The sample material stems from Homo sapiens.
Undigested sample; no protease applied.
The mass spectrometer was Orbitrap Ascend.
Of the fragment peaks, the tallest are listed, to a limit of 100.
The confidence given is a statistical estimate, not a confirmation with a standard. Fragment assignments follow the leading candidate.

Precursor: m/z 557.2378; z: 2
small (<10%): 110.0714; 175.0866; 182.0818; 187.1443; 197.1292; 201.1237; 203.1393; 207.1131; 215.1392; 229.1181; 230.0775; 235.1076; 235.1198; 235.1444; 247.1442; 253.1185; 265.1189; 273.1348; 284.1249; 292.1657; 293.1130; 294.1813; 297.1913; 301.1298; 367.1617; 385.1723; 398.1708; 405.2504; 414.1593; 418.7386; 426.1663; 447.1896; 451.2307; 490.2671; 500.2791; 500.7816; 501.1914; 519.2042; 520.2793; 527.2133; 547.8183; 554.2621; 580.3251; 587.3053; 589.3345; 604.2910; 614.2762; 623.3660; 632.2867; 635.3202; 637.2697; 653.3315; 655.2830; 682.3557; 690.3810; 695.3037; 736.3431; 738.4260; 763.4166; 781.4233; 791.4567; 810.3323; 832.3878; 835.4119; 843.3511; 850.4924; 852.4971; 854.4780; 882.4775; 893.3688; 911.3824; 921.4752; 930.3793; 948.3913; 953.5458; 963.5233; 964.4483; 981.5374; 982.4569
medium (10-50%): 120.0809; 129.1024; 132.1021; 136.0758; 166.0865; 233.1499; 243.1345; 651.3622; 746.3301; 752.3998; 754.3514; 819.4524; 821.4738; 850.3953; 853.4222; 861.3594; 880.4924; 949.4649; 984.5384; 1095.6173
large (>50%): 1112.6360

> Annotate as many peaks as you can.
110.0714 imm. H
120.0809 imm. F
136.0758 imm. Y
166.0865 y1
235.1076 y2-H2O
253.1185 y2
273.1348 a2
301.1298 b2
414.1593 b3-H2O
501.1914 b4-H2O
519.2042 b4
604.2910 a5
614.2762 b5-H2O
632.2867 b5
746.3301 b6
843.3511 b7-H2O
861.3594 b7
930.3793 b8-H2O
948.3913 b8

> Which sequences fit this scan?
HYMSINDSF
Certainty: 99%